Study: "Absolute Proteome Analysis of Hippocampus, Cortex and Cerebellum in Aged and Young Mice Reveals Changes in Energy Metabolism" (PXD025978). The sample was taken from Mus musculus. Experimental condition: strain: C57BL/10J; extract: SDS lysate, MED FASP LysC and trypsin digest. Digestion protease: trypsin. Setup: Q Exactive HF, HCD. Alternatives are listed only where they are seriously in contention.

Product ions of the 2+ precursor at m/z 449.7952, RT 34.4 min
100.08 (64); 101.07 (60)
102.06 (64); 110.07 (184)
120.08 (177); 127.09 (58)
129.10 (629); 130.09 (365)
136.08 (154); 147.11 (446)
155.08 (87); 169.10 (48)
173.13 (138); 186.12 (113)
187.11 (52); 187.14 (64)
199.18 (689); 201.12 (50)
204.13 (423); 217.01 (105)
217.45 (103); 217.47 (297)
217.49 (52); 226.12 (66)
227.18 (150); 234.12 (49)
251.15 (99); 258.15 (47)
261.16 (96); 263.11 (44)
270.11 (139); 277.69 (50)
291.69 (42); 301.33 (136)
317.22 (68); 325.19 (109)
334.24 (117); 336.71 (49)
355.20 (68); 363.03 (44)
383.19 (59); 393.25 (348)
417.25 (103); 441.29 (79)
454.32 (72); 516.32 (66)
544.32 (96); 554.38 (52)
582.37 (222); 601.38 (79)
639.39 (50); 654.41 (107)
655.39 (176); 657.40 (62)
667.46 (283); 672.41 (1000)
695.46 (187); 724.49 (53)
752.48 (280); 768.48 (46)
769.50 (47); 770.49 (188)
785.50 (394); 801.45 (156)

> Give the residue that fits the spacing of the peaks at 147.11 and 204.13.
The gap is 57.02, which matches glycine (G), residue mass 57.02.

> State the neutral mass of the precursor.
Neutral mass: 897.576 Da; formula: (m/z − 1.00728) × 2.

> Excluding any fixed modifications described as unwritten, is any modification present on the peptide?
No, there is none to report.

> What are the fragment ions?
- Q immonium, 101.07
- y1-H2O+, 129.10
- y1-NH3+, 130.09
- y1+, 147.11
- y2-H2O+, 186.12
- y2-NH3+, 187.11
- a2+, 199.18
- y2+, 204.13
- b2+, 227.18
- b5++, 291.69
- y3+, 317.22
- y6++, 336.71
- y7++, 393.25
- parent-NH3++, 441.29
- b4+, 454.32
- a5+, 554.38
- b5+, 582.37
- y5+, 601.38
- y6-NH3+, 655.39
- a6+, 667.46
- y6+, 672.41
- b6+, 695.46
- a7+, 724.49
- b7+, 752.48
- y7-NH3+, 768.48
- y7+, 785.50

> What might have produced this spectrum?
  LLARQIGK: 0.99

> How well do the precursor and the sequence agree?
Taking 449.7953 as the calculated m/z, the error equals -0.2 ppm.

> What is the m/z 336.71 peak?
The ion y6++ gives the peak at m/z 336.71; it corresponds to the last 6 residues (ARQIGK), charge 2+.

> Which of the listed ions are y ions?
y1, y2, y3, y5, y6 and y7.

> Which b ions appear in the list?
b2, b4, b5, b6 and b7.